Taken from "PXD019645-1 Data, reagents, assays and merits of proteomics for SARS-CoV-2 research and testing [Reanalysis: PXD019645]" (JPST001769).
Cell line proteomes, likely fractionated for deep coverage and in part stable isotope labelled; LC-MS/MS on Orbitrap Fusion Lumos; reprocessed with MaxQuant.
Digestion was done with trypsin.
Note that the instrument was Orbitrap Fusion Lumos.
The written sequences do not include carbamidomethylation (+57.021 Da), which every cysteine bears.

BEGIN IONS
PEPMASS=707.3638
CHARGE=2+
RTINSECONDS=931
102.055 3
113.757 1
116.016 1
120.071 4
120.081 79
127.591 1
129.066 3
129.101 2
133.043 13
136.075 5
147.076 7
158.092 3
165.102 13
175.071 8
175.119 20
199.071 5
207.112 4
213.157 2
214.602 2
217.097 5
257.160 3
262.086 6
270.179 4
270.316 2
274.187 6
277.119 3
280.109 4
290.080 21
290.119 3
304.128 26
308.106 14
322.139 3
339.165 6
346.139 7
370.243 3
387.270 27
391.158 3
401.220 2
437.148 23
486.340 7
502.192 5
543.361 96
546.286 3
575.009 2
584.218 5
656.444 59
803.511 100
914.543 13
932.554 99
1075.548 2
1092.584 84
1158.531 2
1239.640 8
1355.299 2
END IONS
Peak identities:
Imm-E 102.055
Imm-F 120.081
Imm-C(cam) 133.043
a2 147.076
y1-17 158.092
b2 175.071
y1 175.119
internal VL 213.157
y2-17 257.160
internal CE-28 262.086
internal IGV 270.179
y2 274.187
internal EF 277.119
internal FC-28 280.109
internal CE 290.080
b3-18 304.128
internal FC 308.106
b3 322.139
y3-17 370.243
y3 387.270
internal FCE 437.148
y4 486.340
y5 543.361
internal FCEF 584.218
y6 656.444
y7 803.511
y8-18 914.543
y8 932.554
y9-17 1075.548
y9 1092.584
Possible sequences:
#1 SSFCEFIGVLVR, probability 99%
Mods: only the fixed ones; Molecular formula: C64H100N16O18S; Theoretical neutral mass: 1412.7122 Da; Precursor mass error: +0.6 ppm; Matched intensity: 89%; Observed mass: 1412.713 Da